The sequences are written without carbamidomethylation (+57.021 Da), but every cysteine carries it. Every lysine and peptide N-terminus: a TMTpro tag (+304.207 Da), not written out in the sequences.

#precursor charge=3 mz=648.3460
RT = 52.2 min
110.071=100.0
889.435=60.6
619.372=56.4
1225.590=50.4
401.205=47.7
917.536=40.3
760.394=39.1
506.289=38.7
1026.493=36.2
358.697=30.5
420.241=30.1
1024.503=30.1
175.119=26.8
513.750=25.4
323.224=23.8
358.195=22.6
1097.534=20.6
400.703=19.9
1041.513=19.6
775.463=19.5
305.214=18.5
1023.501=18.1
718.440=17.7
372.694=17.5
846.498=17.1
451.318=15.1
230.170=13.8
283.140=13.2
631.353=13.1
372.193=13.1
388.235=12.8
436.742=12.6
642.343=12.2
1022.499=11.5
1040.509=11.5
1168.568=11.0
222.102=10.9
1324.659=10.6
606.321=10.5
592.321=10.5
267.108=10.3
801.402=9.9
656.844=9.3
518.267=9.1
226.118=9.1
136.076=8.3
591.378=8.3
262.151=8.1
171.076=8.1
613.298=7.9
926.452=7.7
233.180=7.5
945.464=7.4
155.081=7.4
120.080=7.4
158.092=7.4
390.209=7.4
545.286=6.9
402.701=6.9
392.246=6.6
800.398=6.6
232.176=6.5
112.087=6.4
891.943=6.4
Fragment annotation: imm H 110.071; imm R-NH3 112.087; y1-NH3 158.092; y1 175.119; y2 262.151; internal-HE 267.108; tag ion 305.214; y3 390.209; b1 392.246; b2 506.289; y8++ 513.750; y4 518.267; a3 591.378; b9++ 592.321; y11++ 613.298; b3 619.372; y5 631.353; parent-H2O+++ 642.343; b10++ 656.844; b4 718.440; y6 760.394; b5 775.463; b6 846.498; y7 889.435; b7 917.536; y8 1026.493; y9 1097.534; y10 1168.568; y11 1225.590; y12 1324.659
Proposed sequence: SNLVGAAHEELQQSR
Est. probability: 99%
Lower-ranked matches: none
Calculated monoisotopic mass: 1942.0193 Da | Share of listed intensity explained: 59% | Backbone bonds with an ion: 14 of 14 | Protein: Prelamin-A/C (LMNA, P02545) | Location: 282-296 | Peptide ends: one end was not made by the enzyme

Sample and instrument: Organism(s): Homo sapiens. Proteins were subjected to digestion with trypsin. Instrument: Orbitrap Exploris 480, HCD.